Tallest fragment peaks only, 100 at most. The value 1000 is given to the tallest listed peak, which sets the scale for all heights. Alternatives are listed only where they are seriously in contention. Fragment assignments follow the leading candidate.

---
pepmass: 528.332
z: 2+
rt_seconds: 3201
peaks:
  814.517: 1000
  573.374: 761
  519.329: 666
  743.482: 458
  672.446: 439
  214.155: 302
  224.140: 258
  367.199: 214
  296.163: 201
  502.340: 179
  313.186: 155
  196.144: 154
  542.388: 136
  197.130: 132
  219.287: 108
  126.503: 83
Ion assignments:
502.340 y4
573.374 y5
672.446 y6
743.482 y7
814.517 y8
313.186 b3
224.140 b2-H2O
296.163 b3-NH3
367.199 b4-NH3
214.155 a2
519.329 precursor-H2O^2
Likeliest peptide: QLAAVATLLR
Certainty: 99%
Molecular formula: C47H86N14O13; Calculated mass: 1054.6499 Da; Matched intensity: 88%; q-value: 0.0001; Protein: E3 ubiquitin-protein ligase TRIM7 (TRIM7, Q9C029); Location: 95-104; Taxon: Homo sapiens

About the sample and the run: The sample comes from Homo sapiens. Flag-Trap immunoprecipitation of JUNB-FLAG, on-bead reduction (DTT), alkylation (chloroacetamide), overnight Arg-C digestion, C18 desalting; nanoLC (Ultimate 3000, EASY-spray) coupled to Orbitrap Eclipse, label-free DDA. Sample conditions: strain: HAP1; material: cells; genotype: ADO knockout, transfected with JUNB-FLAG plasmid; health: chronic myelogenous leukemia derived cell line; treatment: non-targeting control siRNA; dose: 25 nM siRNA; medium: IMDM; extract: JUNB-FLAG immunoprecipitation (Flag-Trap), Arg-C digest. For these measurements the instrument was Orbitrap Eclipse and fragmentation was done by HCD.